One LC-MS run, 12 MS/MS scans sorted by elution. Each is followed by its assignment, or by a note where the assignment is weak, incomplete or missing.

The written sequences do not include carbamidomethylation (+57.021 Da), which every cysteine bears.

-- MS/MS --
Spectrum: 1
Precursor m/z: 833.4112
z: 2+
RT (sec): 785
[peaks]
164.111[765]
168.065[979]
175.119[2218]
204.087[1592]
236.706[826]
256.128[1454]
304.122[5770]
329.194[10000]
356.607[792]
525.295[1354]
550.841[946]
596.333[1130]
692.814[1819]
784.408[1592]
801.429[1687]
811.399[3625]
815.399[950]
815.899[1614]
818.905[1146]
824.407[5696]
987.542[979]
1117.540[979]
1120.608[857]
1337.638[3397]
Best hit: ATTSSSGSSVSTAGRPGR (prob. 60%)
Observed mass: 1664.808 Da
Ions assigned: 175.12 y1 +R, 329.19 y3 +PG, 801.43 y8, 987.54 y10 +SV, 1337.64 b15, 525.30 y5-NH3, 596.33 y6-NH3, 784.41 y8-NH3, 256.13 b3-H2O, 824.41 p-H2O++

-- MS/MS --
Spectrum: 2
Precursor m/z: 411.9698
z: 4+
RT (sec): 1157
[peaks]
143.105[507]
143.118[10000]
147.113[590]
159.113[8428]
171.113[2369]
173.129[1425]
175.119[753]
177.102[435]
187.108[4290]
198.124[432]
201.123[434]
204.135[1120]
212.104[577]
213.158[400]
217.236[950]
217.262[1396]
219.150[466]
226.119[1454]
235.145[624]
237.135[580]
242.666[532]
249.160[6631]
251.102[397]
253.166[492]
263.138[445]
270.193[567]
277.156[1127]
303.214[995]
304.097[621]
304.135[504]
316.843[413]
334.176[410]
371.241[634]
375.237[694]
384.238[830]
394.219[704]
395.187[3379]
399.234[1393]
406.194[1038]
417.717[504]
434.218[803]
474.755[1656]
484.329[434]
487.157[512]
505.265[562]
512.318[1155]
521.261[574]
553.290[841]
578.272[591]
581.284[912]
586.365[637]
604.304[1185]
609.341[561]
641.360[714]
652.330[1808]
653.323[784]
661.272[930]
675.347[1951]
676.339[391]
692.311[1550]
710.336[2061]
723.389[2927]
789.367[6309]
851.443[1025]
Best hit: IRELEETVAGERDK (prob. 90%)
Monoisotopic mass: 1643.8479 Da | Observed mass: 1643.850 Da | Order not fixed by the main ion series: I1-R2, E6-V8, G10-D13
Ions assigned: 147.11 y1 +K, 604.30 y5, 675.35 y6 +A, 270.19 b2 +IR, 399.23 b3 +E, 512.32 b4 +L, 641.36 b5 +E, 253.17 b2-NH3, 371.24 a3

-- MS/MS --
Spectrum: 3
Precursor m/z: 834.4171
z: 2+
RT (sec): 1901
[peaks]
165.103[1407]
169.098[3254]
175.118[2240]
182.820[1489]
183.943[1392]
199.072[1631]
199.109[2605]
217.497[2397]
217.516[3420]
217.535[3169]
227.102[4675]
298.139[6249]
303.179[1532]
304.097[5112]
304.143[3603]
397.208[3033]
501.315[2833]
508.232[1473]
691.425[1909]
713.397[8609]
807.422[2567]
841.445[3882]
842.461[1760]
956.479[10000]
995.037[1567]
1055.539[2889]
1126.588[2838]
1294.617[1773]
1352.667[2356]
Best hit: VSEPEAVDQPDVVQR (prob. 99%)
Monoisotopic mass: 1666.8162 Da | Observed mass: 1666.820 Da | Order not fixed by the main ion series: V1-E3, P4-E5, P10-D11
Ions assigned: 175.12 y1 +R, 303.18 y2 +Q, 501.32 y4 +VV, 713.40 y6 +PD, 841.45 y7 +Q, 956.48 y8 +D, 1055.54 y9 +V, 1126.59 y10 +A, 1352.67 y12 +PE, 169.10 b2-H2O, 298.14 b3-H2O, 199.11 internal EP-CO, 227.10 internal EP, 397.21 internal PEAV

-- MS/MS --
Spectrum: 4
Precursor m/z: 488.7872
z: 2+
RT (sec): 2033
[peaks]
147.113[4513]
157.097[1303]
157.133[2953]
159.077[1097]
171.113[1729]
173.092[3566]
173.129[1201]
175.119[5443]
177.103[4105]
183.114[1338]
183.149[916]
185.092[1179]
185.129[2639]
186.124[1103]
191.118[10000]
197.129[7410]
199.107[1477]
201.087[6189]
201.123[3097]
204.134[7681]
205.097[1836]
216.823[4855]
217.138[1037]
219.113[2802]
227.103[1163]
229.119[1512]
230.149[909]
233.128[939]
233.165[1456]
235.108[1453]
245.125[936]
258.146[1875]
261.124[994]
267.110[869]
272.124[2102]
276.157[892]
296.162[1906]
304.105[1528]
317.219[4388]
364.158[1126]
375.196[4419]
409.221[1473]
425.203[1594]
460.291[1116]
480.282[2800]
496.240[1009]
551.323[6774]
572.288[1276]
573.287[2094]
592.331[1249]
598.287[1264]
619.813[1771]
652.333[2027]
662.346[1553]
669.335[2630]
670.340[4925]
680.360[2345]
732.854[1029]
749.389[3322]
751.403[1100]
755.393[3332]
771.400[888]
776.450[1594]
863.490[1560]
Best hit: LSGLLTGTSK (prob. 90%)
Monoisotopic mass: 975.5601 Da | Observed mass: 975.560 Da | Order not fixed by the main ion series: L4-S9
Ions assigned: 147.11 y1 +K, 776.45 y8, 863.49 y9 +S, 201.12 b2 +LS, 258.15 b3 +G, 183.11 b2-H2O, 173.13 a2, 230.15 a3

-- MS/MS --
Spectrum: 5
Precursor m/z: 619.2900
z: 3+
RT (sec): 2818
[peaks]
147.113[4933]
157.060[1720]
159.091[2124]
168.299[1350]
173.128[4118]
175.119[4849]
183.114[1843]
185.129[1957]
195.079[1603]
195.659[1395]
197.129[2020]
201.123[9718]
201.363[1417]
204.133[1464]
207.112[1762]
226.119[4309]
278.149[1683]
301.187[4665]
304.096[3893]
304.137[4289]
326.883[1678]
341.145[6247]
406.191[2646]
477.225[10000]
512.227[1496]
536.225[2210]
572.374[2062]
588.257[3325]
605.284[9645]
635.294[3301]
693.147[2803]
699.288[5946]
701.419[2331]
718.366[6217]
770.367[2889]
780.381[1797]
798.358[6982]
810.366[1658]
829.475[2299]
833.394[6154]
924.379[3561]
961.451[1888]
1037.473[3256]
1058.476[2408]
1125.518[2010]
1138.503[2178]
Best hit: VPDHWYPQDLQACAR (prob. 99%)
Monoisotopic mass: 1854.8472 Da | Observed mass: 1854.848 Da | Order not fixed by the main ion series: V1-P2, D3-W5, C13-A14
Ions assigned: 175.12 y1 +R, 406.19 y3 +CA, 477.23 y4 +A, 605.28 y5 +Q, 718.37 y6 +L, 833.39 y7 +D, 961.45 y8 +Q, 197.13 b2 +VP, 635.29 b5 +DHW, 798.36 b6 +Y, 1138.50 b9 +PQD, 588.26 y5-NH3, 770.37 a6, 341.15 internal PQD, 536.23 internal PDHW, 699.29 internal PDHWY, 159.09 Imm-W

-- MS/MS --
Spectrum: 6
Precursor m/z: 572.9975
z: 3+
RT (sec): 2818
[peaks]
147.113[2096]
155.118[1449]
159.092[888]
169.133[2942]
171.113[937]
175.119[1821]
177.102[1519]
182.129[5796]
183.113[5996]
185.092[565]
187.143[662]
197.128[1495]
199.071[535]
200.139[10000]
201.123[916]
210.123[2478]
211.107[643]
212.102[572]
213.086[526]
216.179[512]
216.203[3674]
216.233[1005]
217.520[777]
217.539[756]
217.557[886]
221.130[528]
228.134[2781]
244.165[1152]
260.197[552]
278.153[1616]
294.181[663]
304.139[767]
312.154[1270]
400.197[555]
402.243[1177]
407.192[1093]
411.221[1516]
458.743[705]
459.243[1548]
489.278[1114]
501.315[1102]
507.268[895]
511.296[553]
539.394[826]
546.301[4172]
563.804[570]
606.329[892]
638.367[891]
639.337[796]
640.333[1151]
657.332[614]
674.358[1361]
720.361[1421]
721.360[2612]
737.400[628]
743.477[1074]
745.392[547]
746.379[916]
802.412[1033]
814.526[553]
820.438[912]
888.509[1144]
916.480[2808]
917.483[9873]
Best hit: KLVVVFGATGAQGGSVAR (prob. 90%)
Monoisotopic mass: 1715.9683 Da | Observed mass: 1715.971 Da | Order not fixed by the main ion series: K1-V4, F6-G7, G14-A17
Ions assigned: 175.12 y1 +R, 489.28 y5, 546.30 y6 +G, 674.36 y7 +Q, 745.39 y8 +A, 802.41 y9 +G, 639.34 y14++, 539.39 b5, 743.48 b7 +FG, 814.53 b8 +A, 657.33 y7-NH3, 507.27 y12-H2O++

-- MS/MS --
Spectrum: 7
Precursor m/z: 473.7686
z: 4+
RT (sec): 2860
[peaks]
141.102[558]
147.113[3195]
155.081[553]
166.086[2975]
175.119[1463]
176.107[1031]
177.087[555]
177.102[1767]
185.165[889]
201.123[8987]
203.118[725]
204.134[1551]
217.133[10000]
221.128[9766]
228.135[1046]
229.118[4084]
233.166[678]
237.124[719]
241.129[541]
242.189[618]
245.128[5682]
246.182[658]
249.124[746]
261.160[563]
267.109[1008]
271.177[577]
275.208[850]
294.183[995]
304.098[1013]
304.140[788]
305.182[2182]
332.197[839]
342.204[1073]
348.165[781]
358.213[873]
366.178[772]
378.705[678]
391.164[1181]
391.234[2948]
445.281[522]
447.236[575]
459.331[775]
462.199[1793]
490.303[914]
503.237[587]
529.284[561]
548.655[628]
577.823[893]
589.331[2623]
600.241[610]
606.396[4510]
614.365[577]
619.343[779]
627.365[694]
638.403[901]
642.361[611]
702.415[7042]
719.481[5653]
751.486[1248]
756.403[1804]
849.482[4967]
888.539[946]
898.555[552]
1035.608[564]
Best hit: TFTRPLAVIHHEVPFK (prob. 99%)
Monoisotopic mass: 1891.0468 Da | Observed mass: 1891.045 Da | Order not fixed by the main ion series: T1-F2, T3-I9
Ions assigned: 147.11 y1 +K, 294.18 y2 +F, 391.23 y3 +P, 490.30 y4 +V, 619.34 y5 +E, 756.40 y6 +H, 378.71 y6++, 447.24 y7++ +H, 548.66 y14+++, 249.12 b2 +TF, 245.13 b4-NH3++, 221.13 a2, 348.17 internal HEV-H2O, 366.18 internal HEV, 503.24 internal HHEV
Looks chimeric with: DIIFAIKK, charge 2, m/z 474.30; its peaks: 229.12 b2, 275.21 y2, 342.20 b3, 459.33 y4, 606.40 y5, 719.48 y6

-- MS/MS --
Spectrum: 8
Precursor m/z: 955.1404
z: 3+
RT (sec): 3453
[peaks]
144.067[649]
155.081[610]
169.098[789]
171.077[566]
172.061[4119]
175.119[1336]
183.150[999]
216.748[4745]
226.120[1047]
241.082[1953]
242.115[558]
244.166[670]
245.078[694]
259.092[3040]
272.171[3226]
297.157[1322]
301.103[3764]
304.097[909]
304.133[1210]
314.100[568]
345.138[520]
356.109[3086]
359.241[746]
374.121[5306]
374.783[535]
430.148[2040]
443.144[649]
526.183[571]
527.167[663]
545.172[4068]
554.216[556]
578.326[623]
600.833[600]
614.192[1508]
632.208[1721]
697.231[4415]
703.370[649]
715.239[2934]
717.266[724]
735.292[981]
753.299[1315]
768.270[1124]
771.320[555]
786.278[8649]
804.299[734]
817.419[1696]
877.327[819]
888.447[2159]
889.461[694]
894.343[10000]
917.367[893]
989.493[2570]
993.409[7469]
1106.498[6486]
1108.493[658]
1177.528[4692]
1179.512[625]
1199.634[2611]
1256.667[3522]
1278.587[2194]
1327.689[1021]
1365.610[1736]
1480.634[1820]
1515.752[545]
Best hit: TSSSSYSAPQAPALSTAGPITANSEQIAR (prob. 90%)
Monoisotopic mass: 2862.3995 Da | Observed mass: 2862.399 Da | Order not fixed by the main ion series: T1-A8, P9-L14, S15-T16, P19-I20, S24-Q26, I27-A28
Ions assigned: 175.12 y1 +R, 359.24 y3 +IA, 703.37 y6 +SEQ, 817.42 y7 +N, 888.45 y8 +A, 989.49 y9 +T, 1199.63 y11 +PI, 1256.67 y12 +G, 1327.69 y13 +A, 1515.75 y15 +ST, 771.32 b8, 171.08 b2-H2O, 345.14 b4-H2O, 753.30 b8-H2O

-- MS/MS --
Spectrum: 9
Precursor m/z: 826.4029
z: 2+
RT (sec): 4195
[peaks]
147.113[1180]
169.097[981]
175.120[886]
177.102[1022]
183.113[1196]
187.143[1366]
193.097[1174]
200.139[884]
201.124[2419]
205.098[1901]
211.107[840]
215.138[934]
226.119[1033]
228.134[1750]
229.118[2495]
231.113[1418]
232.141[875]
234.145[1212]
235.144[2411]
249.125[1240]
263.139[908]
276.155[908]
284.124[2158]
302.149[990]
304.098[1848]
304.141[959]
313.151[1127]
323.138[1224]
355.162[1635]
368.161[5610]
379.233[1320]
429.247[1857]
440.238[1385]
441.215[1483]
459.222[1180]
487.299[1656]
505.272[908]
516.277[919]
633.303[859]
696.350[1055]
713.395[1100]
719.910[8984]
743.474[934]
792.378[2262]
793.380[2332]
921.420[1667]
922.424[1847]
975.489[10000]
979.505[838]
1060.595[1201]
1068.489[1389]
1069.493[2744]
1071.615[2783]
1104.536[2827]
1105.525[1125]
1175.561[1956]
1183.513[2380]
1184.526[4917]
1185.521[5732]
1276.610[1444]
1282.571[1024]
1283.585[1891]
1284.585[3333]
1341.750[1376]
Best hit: EVFTAEPEFDAALGR (prob. 99%)
Monoisotopic mass: 1650.7890 Da | Observed mass: 1650.791 Da | Order not fixed by the main ion series: E1-V2, P7-D10, A11-L13
Ions assigned: 175.12 y1 +R, 232.14 y2 +G, 487.30 y5 +AAL, 975.49 y9, 1104.54 y10 +E, 1175.56 y11 +A, 1276.61 y12 +T, 229.12 b2 +EV, 211.11 b2-H2O, 459.22 b4-H2O, 201.12 a2

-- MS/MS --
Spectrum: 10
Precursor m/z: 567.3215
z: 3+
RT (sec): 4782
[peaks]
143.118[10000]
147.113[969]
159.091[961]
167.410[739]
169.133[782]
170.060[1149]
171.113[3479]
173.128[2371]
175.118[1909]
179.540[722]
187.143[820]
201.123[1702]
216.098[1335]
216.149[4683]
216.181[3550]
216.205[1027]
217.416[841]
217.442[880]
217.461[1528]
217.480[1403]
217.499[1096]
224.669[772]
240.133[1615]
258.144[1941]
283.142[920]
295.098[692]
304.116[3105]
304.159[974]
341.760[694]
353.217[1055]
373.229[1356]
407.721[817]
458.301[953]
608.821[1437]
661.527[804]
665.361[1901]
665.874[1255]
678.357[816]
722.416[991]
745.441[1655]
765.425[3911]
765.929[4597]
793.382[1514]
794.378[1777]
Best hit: AVSLINEIDIGRFPR (prob. 90%)
Monoisotopic mass: 1698.9417 Da | Observed mass: 1698.943 Da | Order not fixed by the main ion series: A1-V2, N6-D9, I10-P14
Ions assigned: 175.12 y1 +R, 745.44 y6, 373.23 y6++, 608.82 y10++, 665.36 y11++ +I, 765.43 y13++ +SL, 171.11 b2 +AV, 258.14 b3 +S, 240.13 b3-H2O, 353.22 b4-H2O, 143.12 a2, 765.93 y13++ M+1

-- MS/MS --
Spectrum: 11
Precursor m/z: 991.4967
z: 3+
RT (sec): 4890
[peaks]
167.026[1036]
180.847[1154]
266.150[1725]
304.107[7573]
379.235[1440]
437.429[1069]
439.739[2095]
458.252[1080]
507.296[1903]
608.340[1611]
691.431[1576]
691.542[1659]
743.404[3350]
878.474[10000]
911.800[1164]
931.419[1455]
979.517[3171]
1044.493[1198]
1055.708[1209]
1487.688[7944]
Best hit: TITEYAHDIWGAEPPALQTPPPSLPRD (prob. 60%)
Observed mass: 2971.468 Da
Ions assigned: 878.47 y8, 439.74 y8++, 979.52 y9 +T, 743.40 y14++, 931.42 b8, 1044.49 b9 +I, 1487.69 b13, 266.15 internal PPA, 379.24 internal PPAL, 608.34 internal PPALQT

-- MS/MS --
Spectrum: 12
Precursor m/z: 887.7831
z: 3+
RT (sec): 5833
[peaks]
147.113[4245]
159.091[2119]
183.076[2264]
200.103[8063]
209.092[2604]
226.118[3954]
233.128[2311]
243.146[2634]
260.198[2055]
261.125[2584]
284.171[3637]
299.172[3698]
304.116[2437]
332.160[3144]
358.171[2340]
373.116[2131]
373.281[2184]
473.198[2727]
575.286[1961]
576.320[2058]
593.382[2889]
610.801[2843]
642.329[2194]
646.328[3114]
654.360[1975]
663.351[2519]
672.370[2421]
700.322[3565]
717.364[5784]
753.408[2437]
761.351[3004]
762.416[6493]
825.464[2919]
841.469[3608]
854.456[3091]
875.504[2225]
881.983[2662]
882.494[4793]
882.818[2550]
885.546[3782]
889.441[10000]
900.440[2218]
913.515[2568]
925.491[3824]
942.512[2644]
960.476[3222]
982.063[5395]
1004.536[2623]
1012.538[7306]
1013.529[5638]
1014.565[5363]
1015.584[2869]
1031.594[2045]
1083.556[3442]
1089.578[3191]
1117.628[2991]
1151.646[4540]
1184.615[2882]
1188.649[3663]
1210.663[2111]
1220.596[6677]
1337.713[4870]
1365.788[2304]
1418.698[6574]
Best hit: KIEDELITFVCETASATCPLVHK (prob. 99%)
Monoisotopic mass: 2660.3190 Da | Observed mass: 2660.327 Da | Order not fixed by the main ion series: K1-I7, C11-E12, P19-V21
Ions assigned: 147.11 y1 +K, 284.17 y2 +H, 593.38 y5 +PLV, 753.41 y6 +C, 854.46 y7 +T, 925.49 y8 +A, 1012.54 y9 +S, 1083.56 y10 +A, 1184.62 y11 +T, 841.47 b7, 942.51 b8 +T, 1089.58 b9 +F, 1188.65 b10 +V

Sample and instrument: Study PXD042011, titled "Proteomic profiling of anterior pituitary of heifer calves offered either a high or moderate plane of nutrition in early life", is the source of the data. The origin of the sample is Bos taurus. The sample: material: anterior pituitary; time: 21 weeks of age. Proteins were cut into peptides with trypsin. How were the spectra acquired? On Q Exactive HF, using HCD.